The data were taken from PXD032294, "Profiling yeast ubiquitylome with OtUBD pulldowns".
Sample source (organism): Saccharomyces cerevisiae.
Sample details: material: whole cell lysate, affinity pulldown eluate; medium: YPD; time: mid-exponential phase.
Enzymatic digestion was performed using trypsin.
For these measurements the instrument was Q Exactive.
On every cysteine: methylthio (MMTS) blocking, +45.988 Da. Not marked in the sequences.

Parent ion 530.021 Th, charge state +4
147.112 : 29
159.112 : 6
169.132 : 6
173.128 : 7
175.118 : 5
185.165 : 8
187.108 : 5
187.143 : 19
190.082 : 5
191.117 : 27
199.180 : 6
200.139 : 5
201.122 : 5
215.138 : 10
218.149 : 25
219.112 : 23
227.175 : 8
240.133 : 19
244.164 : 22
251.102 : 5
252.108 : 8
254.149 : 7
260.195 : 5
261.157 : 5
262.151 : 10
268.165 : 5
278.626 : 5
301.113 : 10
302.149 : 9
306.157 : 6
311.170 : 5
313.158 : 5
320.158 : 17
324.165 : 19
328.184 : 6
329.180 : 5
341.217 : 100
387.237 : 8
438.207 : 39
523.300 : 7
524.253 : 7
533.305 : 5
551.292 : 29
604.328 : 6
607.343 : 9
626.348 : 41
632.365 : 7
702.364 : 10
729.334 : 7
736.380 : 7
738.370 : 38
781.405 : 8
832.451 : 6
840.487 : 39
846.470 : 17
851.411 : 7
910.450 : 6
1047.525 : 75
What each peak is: 438.21 (b4) | 551.29 (b5) | 147.11 (y1) | 324.17 (b3) | 702.36 (y13^2+) | 781.41 (y7) | 523.30 (a5) | 524.25 (y9^2+) | 910.45 (y8) | 306.16 (b3-H2O) | 159.11 (a2) | 187.11 (b2) | 260.20 (y2)
Assignment: SVHNIYGLSVHEATYDAIK
Estimated probability: 0.99
Backbone bonds with an ion: 10 of 18